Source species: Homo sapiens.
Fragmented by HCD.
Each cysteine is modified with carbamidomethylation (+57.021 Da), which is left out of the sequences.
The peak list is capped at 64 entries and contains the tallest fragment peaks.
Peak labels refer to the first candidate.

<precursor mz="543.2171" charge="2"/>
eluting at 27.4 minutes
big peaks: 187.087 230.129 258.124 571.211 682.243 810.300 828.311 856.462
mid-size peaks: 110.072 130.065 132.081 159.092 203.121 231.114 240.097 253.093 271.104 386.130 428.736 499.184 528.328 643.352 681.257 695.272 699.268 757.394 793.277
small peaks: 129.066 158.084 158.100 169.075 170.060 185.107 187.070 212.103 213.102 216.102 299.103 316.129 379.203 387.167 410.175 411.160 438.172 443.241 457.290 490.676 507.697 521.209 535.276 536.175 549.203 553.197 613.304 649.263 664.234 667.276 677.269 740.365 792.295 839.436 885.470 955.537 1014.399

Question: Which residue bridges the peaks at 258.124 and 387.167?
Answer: Observed difference: 129.043. Matching residue: glutamate (E). Residue mass: 129.043.

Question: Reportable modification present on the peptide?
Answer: No, none to report.

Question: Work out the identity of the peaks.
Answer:
- y2, 271.10
- y3, 386.13
- y5, 571.21
- y6, 699.27
- y7, 828.31
- y8, 1014.40
- y8²⁺, 507.70
- b2, 258.12
- b3, 387.17
- y2-H2O, 253.09
- y5-H2O, 553.20
- y6-H2O, 681.26
- y6-NH3, 682.24
- y7-H2O, 810.30
- y8-NH3²⁺, 499.18
- a2, 230.13
- int WE, 316.13
- int GQDH, 438.17
- imm(H), 110.07
- imm(W), 159.09

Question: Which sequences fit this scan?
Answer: AWEQGQDHD
Match confidence: 0.99
Next best: none found

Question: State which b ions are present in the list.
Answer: b2 and b3.

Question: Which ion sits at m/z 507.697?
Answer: For m/z 507.697, the assignment is y8²⁺: the last 8 residues (WEQGQDHD), charge 2+.

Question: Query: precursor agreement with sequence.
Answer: The mass error is -1.2 ppm, as the calculated m/z is 543.2178.

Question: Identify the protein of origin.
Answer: Cell division cycle-associated protein 3 (CDCA3, Q99618), residues 249 to 257.